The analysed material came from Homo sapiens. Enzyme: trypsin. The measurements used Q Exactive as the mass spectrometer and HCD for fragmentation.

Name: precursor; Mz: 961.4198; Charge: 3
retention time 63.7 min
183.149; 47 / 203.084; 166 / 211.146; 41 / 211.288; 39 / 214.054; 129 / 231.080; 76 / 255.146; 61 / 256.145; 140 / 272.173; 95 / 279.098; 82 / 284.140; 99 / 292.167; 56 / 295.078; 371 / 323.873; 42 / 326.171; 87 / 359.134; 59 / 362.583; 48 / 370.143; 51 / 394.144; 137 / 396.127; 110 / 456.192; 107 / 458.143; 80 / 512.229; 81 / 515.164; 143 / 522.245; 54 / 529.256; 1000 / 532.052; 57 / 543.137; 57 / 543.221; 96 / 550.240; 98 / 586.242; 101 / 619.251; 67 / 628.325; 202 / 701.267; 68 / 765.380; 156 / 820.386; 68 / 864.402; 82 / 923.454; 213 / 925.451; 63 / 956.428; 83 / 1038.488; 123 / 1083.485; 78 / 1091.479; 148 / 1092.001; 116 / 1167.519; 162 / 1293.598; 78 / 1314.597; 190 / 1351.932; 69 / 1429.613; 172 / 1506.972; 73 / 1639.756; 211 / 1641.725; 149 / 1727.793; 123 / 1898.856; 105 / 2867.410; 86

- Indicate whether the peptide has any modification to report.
  Yes, the following: oxidation on M1, oxidation on M2 and carbamidomethylation on C23.

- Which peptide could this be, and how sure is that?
  M(ox)M(ox)YGVSPWGDSPIDFEDSAHVPC(cam)PR (99%)

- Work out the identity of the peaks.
  272.173 → y2
529.256 → y4
628.325 → y5
765.380 → y6
923.454 → y8
1038.488 → y9
1167.519 → y10
1314.597 → y11
1429.613 → y12
1639.756 → y14
820.386 → y14²⁺
1898.856 → y17
1091.479 → y19²⁺
295.078 → b2
458.143 → b3
515.164 → b4
701.267 → b6
255.146 → y2-NH3
512.229 → y4-NH3
231.080 → b2-CH4SO
394.144 → b3-CH4SO
183.149 → internal PI-CO
211.146 → internal PI
256.145 → internal PW-CO
284.140 → internal PW
326.171 → internal PID
359.134 → internal WGD
456.192 → internal PWGD
543.221 → internal PWGDS

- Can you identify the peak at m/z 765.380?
  m/z 765.380 is y6: the last 6 residues (HVPCPR), charge 1+.

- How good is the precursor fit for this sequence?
  Referenced to the computed m/z of 961.4121, the error is +8.0 ppm.

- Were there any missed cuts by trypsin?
  Missed sites: 0.